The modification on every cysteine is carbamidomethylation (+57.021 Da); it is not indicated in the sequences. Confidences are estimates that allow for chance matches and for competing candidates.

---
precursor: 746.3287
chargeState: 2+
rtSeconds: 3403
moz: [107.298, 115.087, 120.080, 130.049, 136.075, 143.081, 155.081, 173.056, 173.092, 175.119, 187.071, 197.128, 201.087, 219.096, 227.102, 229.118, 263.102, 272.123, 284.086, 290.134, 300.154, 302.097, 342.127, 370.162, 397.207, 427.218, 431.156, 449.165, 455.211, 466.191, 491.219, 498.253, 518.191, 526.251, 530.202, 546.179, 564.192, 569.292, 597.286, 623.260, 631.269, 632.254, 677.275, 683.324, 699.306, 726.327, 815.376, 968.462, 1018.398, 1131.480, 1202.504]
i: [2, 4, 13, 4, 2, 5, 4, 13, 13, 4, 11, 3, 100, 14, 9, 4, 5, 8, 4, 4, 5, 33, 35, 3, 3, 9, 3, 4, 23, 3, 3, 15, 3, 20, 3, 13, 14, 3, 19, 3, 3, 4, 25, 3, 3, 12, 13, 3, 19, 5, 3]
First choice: DGEFDLPEDLAAEA
Confidence: very strong
Calculated monoisotopic mass: 1490.6413 Da
Bonds covered: 9 of 13
Protein match: DUF397 domain-containing protein (RAM_08575, A0A9R0NT87)
Protein positions: 80-93
Organism: Amycolatopsis mediterranei
Fragment ions:
- 219.096: y2
- 290.134: y3
- 815.376: y8
- 173.056: b2
- 302.097: b3
- 449.165: b4
- 564.192: b5
- 677.275: b6
- 1018.398: b9
- 1131.480: b10
- 201.087: y2-H2O
- 272.123: y3-H2O
- 284.086: b3-H2O
- 431.156: b4-H2O
- 546.179: b5-H2O
- 115.087: int AA-CO
- 143.081: int AA
- 187.071: int GE
- 227.102: int PE
- 229.118: int DL
- 263.102: int FD
- 300.154: int DLA
- 342.127: int PED
- 455.211: int DLPE
- 526.251: int PEDLA
- 597.286: int PEDLAA
- 120.080: Imm-F

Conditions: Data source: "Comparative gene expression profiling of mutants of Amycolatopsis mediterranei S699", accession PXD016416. The sample analysed here came from Amycolatopsis mediterranei S699. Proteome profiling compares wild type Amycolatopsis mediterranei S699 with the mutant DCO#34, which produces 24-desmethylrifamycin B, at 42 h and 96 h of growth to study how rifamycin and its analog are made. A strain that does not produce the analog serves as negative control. Proteins were proteolysed with trypsin. Instrument of acquisition: Q Exactive.